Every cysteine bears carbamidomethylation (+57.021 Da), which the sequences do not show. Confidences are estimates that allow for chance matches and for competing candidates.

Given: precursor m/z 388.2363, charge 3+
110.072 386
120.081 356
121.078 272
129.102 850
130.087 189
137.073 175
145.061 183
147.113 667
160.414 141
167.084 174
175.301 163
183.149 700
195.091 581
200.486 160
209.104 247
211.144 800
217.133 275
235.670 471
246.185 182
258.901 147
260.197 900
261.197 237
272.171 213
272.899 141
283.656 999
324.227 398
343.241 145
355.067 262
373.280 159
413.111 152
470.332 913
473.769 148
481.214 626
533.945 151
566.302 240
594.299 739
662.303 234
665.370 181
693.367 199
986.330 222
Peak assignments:
* 110.07 = immonium H
* 129.10 = y1-H2O
* 130.09 = y1-NH3
* 145.06 = b2
* 147.11 = y1
* 235.67 = y4++
* 260.20 = y2
* 324.23 = internal PIL
* 373.28 = y3
* 470.33 = y4
* 481.21 = b5
* 566.30 = a6
* 594.30 = b6
* 665.37 = a7
* 693.37 = b7
Ranked matches:
  SGQHAIVPILK 99%
PTMs: none; Chemical formula: C53H91N15O14; Theoretical neutral mass: 1161.6870 Da; Precursor mass error: +0.1 ppm; Observed mass: 1161.687 Da

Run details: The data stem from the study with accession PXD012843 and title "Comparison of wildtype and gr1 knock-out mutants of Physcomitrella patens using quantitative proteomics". Sample source (organism): Physcomitrium patens. Sample details: material: protonema; treatment: low light; mixed genotypes: wild type background (plastid roGFP2 sensor line) and gr1 knockout. Digested with trypsin. The measurements used Q Exactive as the mass spectrometer and HCD for fragmentation.